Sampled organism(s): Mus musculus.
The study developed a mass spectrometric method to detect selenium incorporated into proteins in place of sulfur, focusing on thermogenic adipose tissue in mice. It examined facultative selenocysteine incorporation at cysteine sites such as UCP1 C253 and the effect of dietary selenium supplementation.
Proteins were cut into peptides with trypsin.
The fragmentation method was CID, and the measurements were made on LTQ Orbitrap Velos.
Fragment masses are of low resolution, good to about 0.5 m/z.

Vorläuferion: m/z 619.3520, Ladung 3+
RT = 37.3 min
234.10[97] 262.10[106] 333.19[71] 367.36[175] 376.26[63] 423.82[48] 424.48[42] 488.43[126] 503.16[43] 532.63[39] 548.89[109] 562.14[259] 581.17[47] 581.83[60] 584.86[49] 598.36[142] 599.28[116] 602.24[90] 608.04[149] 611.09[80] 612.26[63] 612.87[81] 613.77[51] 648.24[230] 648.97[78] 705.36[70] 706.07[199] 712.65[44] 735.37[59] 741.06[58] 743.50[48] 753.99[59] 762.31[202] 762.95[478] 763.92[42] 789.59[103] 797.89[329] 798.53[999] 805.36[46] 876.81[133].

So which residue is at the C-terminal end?
Residue: lysine (K).

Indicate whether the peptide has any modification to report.
The answer is yes: a TMT 6/10/11-plex tag on K11 and a TMT 6/10/11-plex tag on K12.

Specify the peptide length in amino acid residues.
It contains 12 residues.

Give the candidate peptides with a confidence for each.
NFANDATFEIK[+229.1629]K[+229.1629]
Assignment confidence: high, 99%
Not ruled out: none close

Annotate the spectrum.
234.10 [a2]; 262.10 [b2]; 333.19 [b3]; 367.36 [y2++ or b7++]; 376.26 [y1]; 423.82 [y3++]; 488.43 [y4++]; 612.87 [y6++]; 648.24 [y7++]; 705.36 [y8++]; 741.06 [b11++]; 762.31 [y9++]; 797.89 [y10++]

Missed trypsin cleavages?
Total missed: 1 (after K11).